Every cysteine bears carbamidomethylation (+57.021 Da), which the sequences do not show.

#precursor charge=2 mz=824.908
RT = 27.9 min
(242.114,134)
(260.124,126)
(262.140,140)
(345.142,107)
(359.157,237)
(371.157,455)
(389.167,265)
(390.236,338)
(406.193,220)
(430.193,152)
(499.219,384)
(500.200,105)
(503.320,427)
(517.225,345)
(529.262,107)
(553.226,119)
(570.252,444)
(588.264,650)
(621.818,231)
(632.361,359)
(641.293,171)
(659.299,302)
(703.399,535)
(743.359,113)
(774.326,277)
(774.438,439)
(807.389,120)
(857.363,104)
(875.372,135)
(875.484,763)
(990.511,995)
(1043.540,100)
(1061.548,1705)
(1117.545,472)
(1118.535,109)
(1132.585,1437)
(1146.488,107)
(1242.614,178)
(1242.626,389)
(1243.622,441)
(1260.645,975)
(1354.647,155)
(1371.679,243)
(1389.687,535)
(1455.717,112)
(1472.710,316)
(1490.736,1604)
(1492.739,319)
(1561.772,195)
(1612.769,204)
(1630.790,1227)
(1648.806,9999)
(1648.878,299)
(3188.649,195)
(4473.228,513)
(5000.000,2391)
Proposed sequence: SATEQAADTAAELKDK
Match confidence: very high
Molecular formula: C67H113N19O29
Matched intensity: 78%
Backbone bonds with an ion: 14 of 15
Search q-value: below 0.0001
Precursor neutral mass: 1647.801 Da
Residues the ladder does not order: D15-K16
Annotated peaks:
b3-H2O: 242.114
b3: 260.124
y2: 262.140
int TEQ: 359.157
b4-H2O: 371.157
b4: 389.167
y3: 390.236
int ATEQ: 430.193
b5-H2O: 499.219
b5-NH3: 500.200
y4: 503.320
b5: 517.225
b6-H2O: 570.252
b6: 588.264
y12-H2O^2+: 621.818
y5: 632.361
b7-H2O: 641.293
b7: 659.299
y6: 703.399
b8: 774.326
y7: 774.438
b9-H2O: 857.363
b9: 875.372
y8: 875.484
y9: 990.511
y10-H2O: 1043.540
y10: 1061.548
y11: 1132.585
b12: 1146.488
y12-H2O: 1242.626
y12-NH3: 1243.622
y12: 1260.645
y13-H2O: 1371.679
y13: 1389.687
y14: 1490.736
y15: 1561.772
precursor: 1648.806

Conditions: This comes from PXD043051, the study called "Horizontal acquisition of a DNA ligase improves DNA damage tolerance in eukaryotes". The sample is from Adineta vaga. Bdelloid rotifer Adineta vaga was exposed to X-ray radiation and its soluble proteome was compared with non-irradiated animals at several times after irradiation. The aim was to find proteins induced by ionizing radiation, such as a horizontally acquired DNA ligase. Experimental condition: material: whole animal soluble protein extract. Digest: trypsin. The mass spectrometer used for acquisition was timsTOF Pro.